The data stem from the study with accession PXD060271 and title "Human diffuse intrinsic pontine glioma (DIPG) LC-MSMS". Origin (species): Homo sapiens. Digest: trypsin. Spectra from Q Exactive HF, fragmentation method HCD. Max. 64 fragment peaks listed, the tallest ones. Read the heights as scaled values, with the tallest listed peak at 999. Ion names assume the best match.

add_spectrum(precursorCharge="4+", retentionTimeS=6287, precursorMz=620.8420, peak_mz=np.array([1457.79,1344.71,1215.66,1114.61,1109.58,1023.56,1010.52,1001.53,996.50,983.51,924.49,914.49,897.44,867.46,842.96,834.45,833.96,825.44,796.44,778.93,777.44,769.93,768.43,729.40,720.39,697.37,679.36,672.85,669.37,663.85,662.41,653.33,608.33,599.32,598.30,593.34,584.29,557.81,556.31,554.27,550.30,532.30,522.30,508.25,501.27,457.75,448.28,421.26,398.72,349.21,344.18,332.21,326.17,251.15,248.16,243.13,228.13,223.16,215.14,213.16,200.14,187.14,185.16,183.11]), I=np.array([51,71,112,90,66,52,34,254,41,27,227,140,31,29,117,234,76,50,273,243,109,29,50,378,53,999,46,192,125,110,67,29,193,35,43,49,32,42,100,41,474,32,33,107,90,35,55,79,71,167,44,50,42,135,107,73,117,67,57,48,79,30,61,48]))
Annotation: 248.16 -> y2 +TK, 349.21 -> y3 +T, 448.28 -> y4 +V, 662.41 -> y6 +TL, 777.44 -> y7 +D, 914.49 -> y8 +H, 457.75 -> y8++, 1001.53 -> y9 +S, 501.27 -> y9++, 1114.61 -> y10 +L, 557.81 -> y10++, 1215.66 -> y11 +T, 608.33 -> y11++, 1344.71 -> y12 +E, 672.85 -> y12++, 1457.79 -> y13 +L, 729.40 -> y13++, 778.93 -> y14++ +V, 842.96 -> y15++ +Q, 251.15 -> b2 +HL, 421.26 -> b4 +VA, 550.30 -> b5 +E, 697.37 -> b6 +F, 796.44 -> b7 +V, 398.72 -> b7++, 924.49 -> b8 +Q, 1023.56 -> b9 +V, 983.51 -> y9-H2O, 663.85 -> y12-H2O++, 720.39 -> y13-H2O++, 769.93 -> y14-H2O++, 833.96 -> y15-H2O++, 834.45 -> y15-NH3++, 332.21 -> b3-H2O, 679.36 -> b6-H2O, 223.16 -> a2, 669.37 -> a6, 185.16 -> int. LV-CO, 187.14 -> int. TL-CO, 200.14 -> int. VQ-CO, 213.16 -> int. LV, 215.14 -> int. TL, 228.13 -> int. VQ, 243.13 -> int. LE, 326.17 -> int. LET-H2O, 344.18 -> int. LET
Possible identities: {"HLVAEFVQVLETLSHDTLVTTK": "near certain, 99%"}
Monoisotopic mass: 2479.3322 Da
Matched intensity: 88%
Bonds covered: 17 of 21
Taxon: Homo sapiens
Residues the ladder does not order: H1-L2, V3-A4, T17-L18, T21-K22